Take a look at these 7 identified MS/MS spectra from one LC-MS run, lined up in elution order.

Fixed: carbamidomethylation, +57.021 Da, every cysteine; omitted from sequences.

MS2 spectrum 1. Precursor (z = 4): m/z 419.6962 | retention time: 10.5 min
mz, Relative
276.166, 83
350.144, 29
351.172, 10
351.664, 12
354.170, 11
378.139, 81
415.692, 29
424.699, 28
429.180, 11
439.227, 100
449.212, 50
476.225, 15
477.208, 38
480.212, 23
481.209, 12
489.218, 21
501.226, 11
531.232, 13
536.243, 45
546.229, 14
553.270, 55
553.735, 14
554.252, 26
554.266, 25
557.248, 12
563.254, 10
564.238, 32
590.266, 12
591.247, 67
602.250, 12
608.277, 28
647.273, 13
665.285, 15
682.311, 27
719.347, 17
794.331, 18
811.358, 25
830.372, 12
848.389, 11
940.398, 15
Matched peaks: {"y2": 276.166, "y3": 439.227, "y4": 553.270, "y5": 682.311, "y6": 811.358, "y7": 940.398, "b5": 608.277, "b12³⁺": 501.226, "y4-NH3": 536.243, "y5-NH3": 665.285, "y6-NH3": 794.331, "b3-NH3": 378.139, "b4-H2O": 476.225, "b4-NH3": 477.208, "b5-H2O": 590.266, "b5-NH3": 591.247, "b6-NH3": 719.347, "b7-NH3": 848.389, "b7-NH3²⁺": 424.699, "b8-NH3²⁺": 489.218, "b9-NH3²⁺": 553.735}
Peptide candidates:
* QEHVNKEEENYTR (0.99)
Formula: C69H106N22O27
Measured neutral mass: 1674.756 Da

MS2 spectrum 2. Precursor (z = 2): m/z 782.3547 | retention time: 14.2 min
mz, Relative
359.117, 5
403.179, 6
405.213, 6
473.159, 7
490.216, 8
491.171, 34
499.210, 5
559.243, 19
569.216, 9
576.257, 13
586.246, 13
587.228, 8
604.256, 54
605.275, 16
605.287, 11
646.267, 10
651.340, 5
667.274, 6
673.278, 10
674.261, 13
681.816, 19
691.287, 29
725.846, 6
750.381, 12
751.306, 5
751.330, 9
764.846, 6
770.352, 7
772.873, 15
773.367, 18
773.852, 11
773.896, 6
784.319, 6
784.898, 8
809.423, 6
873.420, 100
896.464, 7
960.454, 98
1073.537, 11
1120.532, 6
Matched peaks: {"y8": 873.420, "y9": 960.454, "y10": 1073.537, "y13²⁺": 681.816, "b5": 491.171, "b6": 604.256, "b7": 691.287, "y8-CH4SO": 809.423, "b4-NH3": 359.117, "b5-H2O": 473.159, "b6-H2O": 586.246, "b6-NH3": 587.228, "b7-H2O": 673.278, "b7-NH3": 674.261, "a6": 576.257, "internal SSDI": 403.179}
Peptide candidates:
* NSSSDISPTAGQM[Oxidation]PR (0.90)
Formula: C61H102N20O26S
Measured neutral mass: 1562.695 Da

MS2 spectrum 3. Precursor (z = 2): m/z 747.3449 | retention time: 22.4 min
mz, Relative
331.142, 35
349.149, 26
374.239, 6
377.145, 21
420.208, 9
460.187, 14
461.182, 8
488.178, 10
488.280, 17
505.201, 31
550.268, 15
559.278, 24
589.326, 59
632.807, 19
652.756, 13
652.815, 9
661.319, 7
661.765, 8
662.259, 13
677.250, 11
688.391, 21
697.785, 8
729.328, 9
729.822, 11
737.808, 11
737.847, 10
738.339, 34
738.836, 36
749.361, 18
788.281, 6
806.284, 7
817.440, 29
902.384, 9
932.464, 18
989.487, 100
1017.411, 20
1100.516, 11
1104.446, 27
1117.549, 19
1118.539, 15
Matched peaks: {"y3": 374.239, "y4": 488.280, "y5": 589.326, "y6": 688.391, "y7": 817.440, "y8": 932.464, "y9": 989.487, "y10": 1117.549, "y10²⁺": 559.278, "y11²⁺": 632.807, "y12²⁺": 661.319, "b4": 377.145, "b5": 505.201, "b7": 677.250, "b8": 806.284, "y10-NH3": 1100.516, "y10-H2O²⁺": 550.268, "y12-NH3²⁺": 652.815, "b5-NH3": 488.178, "b8-H2O": 788.281, "a4": 349.149, "precursor-H2O²⁺": 738.339, "precursor-NH3²⁺": 738.836}
Peptide candidates:
* GDGFQGDEVTNNIK (0.99)
Formula: C62H96N18O25
Measured neutral mass: 1492.675 Da

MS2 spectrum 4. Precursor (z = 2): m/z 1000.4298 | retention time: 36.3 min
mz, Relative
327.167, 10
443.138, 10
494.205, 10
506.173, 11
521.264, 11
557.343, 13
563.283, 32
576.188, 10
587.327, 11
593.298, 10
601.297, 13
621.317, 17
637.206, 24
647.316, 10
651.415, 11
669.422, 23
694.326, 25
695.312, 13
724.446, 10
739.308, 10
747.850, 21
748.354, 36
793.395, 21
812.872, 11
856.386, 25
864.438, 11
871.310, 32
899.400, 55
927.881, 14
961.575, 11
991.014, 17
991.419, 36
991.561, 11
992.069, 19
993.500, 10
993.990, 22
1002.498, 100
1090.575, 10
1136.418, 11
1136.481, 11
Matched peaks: {"y5": 563.283, "y6": 694.326, "y7": 793.395, "y8": 864.438, "y13²⁺": 747.850, "y16²⁺": 899.400, "b5": 506.173, "b6": 637.206, "b8": 871.310, "b10": 1136.418, "precursor-H2O²⁺": 991.419, "internal MYAQ": 494.205, "y13²⁺ isotope": 748.354}
Peptide candidates:
* SDSSEMYAQHAVMGMLDK (0.90)
Formula: C82H130N22O30S3
Measured neutral mass: 1998.845 Da

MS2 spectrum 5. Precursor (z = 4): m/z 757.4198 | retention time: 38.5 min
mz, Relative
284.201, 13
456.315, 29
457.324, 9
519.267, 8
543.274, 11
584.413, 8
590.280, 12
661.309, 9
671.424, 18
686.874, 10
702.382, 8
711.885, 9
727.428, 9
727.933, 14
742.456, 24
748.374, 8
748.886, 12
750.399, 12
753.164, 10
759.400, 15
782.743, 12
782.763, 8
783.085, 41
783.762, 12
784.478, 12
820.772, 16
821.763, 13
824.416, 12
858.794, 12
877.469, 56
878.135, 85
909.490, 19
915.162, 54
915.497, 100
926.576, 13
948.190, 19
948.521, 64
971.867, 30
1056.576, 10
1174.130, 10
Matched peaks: {"y4": 456.315, "y5": 584.413, "y13²⁺": 727.428, "y20²⁺": 1056.576, "y21³⁺": 750.399, "y22³⁺": 782.763, "y23³⁺": 820.772, "y25³⁺": 877.469, "y26³⁺": 915.162, "y27³⁺": 948.190, "y28³⁺": 971.867, "b3": 284.201, "precursor-NH3⁴⁺": 753.164, "y13²⁺ isotope": 727.933, "y26³⁺ isotope": 915.497, "y27³⁺ isotope": 948.521}
Peptide candidates:
* IAVLGLNPHCGDGGVIGKEDDLVLKPVLK (0.90)
Formula: C135H228N36O40S
Measured neutral mass: 3025.650 Da

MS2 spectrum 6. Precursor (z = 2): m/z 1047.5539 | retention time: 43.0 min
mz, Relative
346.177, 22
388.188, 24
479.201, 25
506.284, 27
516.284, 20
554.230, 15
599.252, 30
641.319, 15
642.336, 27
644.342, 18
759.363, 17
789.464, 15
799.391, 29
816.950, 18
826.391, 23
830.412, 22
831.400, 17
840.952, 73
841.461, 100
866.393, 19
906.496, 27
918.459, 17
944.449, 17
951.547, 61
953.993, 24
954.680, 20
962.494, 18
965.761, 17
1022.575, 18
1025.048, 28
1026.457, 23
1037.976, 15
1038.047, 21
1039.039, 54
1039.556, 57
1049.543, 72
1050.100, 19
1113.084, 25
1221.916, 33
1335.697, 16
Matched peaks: {"y5": 642.336, "y8": 951.547, "y9": 1022.575, "y15²⁺": 840.952, "y17²⁺": 962.494, "b7": 759.363, "b8": 830.412, "y17-NH3²⁺": 953.993, "b13-H2O": 1335.697, "precursor-NH3²⁺": 1039.039, "internal PTF": 346.177, "y15²⁺ isotope": 841.461}
Peptide candidates:
* VANEPTFAELAPLVHNMIK (0.90)
Formula: C95H152N24O27S
Measured neutral mass: 2093.093 Da

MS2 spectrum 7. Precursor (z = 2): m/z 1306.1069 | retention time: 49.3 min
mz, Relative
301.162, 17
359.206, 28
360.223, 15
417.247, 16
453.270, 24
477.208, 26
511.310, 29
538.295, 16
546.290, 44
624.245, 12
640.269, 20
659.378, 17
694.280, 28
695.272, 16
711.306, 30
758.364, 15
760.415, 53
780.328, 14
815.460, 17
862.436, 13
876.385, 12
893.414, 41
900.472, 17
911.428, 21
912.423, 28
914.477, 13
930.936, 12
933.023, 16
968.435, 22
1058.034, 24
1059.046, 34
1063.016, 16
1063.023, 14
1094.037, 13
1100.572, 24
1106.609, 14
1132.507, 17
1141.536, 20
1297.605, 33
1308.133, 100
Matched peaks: {"y3": 360.223, "y5": 546.290, "y6": 659.378, "y7": 760.415, "y10": 1100.572, "b4": 477.208, "b5": 640.269, "b6": 711.306, "b8": 911.428, "b9": 968.435, "b6-NH3": 694.280, "b7-H2O": 780.328, "b8-H2O": 893.414}
Peptide candidates:
* NNTFYASLGYYTDPGWTIADNVK as its M+1 isotope (0.90)
Formula: C120H168N28O38
Measured neutral mass: 2610.199 Da (M+1 peak)

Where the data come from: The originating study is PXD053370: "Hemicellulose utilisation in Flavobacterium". The sample was sourced from Flavobacterium sp. F52. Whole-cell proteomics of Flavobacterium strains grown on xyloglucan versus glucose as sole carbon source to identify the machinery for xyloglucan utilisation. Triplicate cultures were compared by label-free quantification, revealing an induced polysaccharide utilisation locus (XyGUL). Experimental condition: strain: DSM2064 (UW101); material: whole cells; medium: minimal A medium with xyloglucan. Digestion was done with trypsin. For these measurements the instrument was Orbitrap Fusion.